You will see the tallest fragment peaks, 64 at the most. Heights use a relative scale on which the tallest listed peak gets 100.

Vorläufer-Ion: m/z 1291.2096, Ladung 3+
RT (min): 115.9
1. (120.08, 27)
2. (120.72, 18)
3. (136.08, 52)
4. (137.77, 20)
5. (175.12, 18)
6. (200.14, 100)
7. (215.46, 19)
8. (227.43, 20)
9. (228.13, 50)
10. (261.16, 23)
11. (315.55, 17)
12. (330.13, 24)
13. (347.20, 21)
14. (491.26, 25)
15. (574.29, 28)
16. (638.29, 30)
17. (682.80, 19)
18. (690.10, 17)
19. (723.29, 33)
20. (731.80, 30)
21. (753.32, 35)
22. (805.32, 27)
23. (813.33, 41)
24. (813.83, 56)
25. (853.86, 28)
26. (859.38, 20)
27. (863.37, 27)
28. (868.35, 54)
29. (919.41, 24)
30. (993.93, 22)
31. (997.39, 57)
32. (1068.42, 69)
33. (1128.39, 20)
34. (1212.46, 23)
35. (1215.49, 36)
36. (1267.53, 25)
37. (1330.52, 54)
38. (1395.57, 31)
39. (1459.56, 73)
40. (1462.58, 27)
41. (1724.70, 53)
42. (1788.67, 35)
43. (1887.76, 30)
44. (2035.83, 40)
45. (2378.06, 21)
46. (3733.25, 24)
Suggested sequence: NIADSKN[+0.9840]DNGTDSEYVIFVDDVEDFAEDDM[+15.9949]GSATR, toss-up, 55% or NIADSKNDN[+0.9840]GTDSEYVIFVDDVEDFAEDDM[+15.9949]GSATR, long shot, 35%
The peaks do not settle the modification site.
Protein's organism: Nitrososphaera viennensis; Precursor neutral mass: 3870.607 Da
Annotation (top candidate):
200.14 a2
1459.56 y13
1068.42 y10
997.39 y9
813.83 b15^2+ 13C
868.35 y8
1330.52 y12
1724.70 b16
136.08 immonium Y
228.13 b2
813.33 b15^2+
1215.49 y11
1788.67 y16
753.32 y7
723.29 b14-17^2+
1395.57 y13-64
1887.76 y17
731.80 b14^2+
638.29 y6
853.86 b16-18^2+
574.29 y6-64
1462.58 b14
120.08 immonium F
491.26 y5
330.13 int VDD
919.41 b17^2+
261.16 int IF
347.20 y3
859.38 b8
175.12 y1

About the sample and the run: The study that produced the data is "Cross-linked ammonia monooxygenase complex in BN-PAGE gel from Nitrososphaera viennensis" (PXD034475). Species sampled: Nitrososphaera viennensis EN76. The study investigates the subunit composition and structure of the archaeal ammonia monooxygenase (AMO) complex. This dataset holds the in-gel DSSO cross-linking of the AMO band cut from a blue-native PAGE gel of Nitrososphaera viennensis membrane extracts, one sample measured with and without FAIMS at several compensation voltages. Sample details: strain: EN76; material: membrane protein complex (ammonia monooxygenase band); treatment: DSSO cross-linking; medium: freshwater medium with ammonium chloride and pyruvate, continuous culture; extract: DDM membrane extract, BN-PAGE band 7. The digestion used trypsin. The mass spectrometer used was Q Exactive HF, with HCD as the fragmentation method.